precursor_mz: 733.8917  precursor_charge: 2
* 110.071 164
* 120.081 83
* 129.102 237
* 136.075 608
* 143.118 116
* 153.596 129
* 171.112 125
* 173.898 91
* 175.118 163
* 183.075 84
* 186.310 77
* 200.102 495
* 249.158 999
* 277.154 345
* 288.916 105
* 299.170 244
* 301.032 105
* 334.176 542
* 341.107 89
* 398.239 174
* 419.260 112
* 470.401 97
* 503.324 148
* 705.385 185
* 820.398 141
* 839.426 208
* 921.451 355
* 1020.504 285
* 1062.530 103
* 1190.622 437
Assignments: 503.32 (y4), 705.39 (y6 +SD), 820.40 (y7 +D), 921.45 (y8 +T), 1020.50 (y9 +V), 1190.62 (y11 +GI), 277.15 (b2 +YI), 334.18 (b3 +G), 129.10 (y1-H2O), 249.16 (a2), 143.12 (int(IG-CO)), 171.11 (int(IG)), 136.08 (imm. Y)
Plausible peptides:
* YIGIVTDSDLSRK (confidence 0.90)
Modifications: none
Elemental formula: C64H107N17O22
Calculated monoisotopic mass: 1465.7777 Da
Precursor mass error: -6.0 ppm
Intensity explained: 64%
Bonds covered: 7 of 12
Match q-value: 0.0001
Organism: Nitrospira moscoviensis
Observed mass: 1465.769 Da

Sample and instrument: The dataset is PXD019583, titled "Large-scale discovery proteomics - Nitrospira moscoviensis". This one is from Nitrospira moscoviensis. Conditions of this sample: run type: fraction series; strain: M-1; genome: NZ_CP011801.1; material: cells; medium: NOB mineral salts medium with nitrite; setting: membrane bioreactor, steady state; extract: soluble protein fraction, high pH reversed-phase fractionated; fraction: high pH fraction 4. The enzyme used for digestion was trypsin. The peptides were measured on Q Exactive.